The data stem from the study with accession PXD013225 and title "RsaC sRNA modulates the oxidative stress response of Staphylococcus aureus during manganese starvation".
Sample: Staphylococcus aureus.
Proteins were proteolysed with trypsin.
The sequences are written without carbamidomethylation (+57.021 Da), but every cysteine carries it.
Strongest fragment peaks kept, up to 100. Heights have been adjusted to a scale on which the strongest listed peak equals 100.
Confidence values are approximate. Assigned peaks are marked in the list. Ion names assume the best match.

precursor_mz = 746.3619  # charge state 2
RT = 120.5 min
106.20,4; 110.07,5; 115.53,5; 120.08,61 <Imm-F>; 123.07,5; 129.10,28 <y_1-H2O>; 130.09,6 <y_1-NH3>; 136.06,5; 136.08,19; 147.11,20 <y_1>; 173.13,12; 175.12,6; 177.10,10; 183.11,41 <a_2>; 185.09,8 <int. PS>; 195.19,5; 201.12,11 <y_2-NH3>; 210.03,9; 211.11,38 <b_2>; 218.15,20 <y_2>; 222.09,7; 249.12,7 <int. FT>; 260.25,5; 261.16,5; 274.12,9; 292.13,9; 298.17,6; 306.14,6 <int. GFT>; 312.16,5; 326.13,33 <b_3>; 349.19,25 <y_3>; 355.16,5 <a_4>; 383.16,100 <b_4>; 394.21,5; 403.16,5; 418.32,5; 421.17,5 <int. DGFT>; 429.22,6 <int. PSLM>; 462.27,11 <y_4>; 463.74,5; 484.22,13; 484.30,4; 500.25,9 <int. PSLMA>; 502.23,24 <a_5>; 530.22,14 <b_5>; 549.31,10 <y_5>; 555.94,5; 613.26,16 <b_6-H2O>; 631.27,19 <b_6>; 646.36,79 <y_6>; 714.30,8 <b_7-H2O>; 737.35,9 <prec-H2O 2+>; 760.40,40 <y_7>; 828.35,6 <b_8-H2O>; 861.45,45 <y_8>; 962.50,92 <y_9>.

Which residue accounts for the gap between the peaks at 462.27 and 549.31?
Between the peaks lies a gap of 87.04, matching serine (S), for which the residue mass is 87.03.

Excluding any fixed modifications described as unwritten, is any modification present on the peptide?
Yes. On the peptide: cyclisation to pyroglutamate on the N-terminus.

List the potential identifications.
{"(pyro)-QVDGFTTNPSLMAK": "99%"}